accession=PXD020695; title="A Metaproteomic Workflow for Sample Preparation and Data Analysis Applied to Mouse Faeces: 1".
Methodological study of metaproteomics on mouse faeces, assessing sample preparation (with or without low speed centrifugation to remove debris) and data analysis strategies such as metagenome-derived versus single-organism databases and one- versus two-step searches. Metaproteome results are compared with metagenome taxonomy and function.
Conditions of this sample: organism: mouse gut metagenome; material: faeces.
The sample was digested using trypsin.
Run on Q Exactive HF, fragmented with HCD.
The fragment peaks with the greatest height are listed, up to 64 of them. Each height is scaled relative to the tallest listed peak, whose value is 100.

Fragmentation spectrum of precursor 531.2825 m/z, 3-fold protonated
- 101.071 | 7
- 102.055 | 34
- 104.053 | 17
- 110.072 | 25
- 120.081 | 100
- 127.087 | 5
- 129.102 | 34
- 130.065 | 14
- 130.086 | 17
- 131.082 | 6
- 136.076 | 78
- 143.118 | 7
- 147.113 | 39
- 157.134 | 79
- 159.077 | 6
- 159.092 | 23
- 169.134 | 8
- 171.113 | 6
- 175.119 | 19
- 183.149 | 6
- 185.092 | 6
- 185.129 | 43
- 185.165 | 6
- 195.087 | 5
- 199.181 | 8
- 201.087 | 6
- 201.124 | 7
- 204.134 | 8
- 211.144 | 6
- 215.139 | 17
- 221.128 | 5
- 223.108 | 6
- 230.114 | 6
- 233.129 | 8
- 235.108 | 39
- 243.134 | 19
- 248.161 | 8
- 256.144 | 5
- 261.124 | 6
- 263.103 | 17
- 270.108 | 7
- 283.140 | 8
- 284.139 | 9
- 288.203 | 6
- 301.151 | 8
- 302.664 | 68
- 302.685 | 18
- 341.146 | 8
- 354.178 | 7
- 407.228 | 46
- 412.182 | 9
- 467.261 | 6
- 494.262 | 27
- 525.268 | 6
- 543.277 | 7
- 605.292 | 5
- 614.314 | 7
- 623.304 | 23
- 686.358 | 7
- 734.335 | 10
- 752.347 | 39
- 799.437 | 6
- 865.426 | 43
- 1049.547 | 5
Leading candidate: ALESAAAILEESPYK
How sure: very strong
Modifications: none
Formula: C71H114N16O25
Theoretical neutral mass: 1590.8141 Da
Precursor error: +7.3 ppm
Explained intensity: 54%
Order not shown by the fragments: A1-L2, E3-A6, P13-Y14
Annotation:
  147.11 y_1
  407.23 y_3
  494.26 y_4
  623.30 y_5
  752.35 y_6
  865.43 y_7
  1049.55 y_9
  185.13 b_2
  543.28 b_6
  614.31 b_7
  129.10 y_1-H2O
  130.09 y_1-NH3
  605.29 y_5-H2O
  734.34 y_6-H2O
  157.13 a_2
  131.08 internal SA-CO
  159.08 internal SA
  185.09 internal SP
  215.14 internal LE-CO
  230.11 internal SAA
  233.13 internal PY-CO
  243.13 internal LE
  261.12 internal PY
  301.15 internal SAAA
  102.06 immonium E
  136.08 immonium Y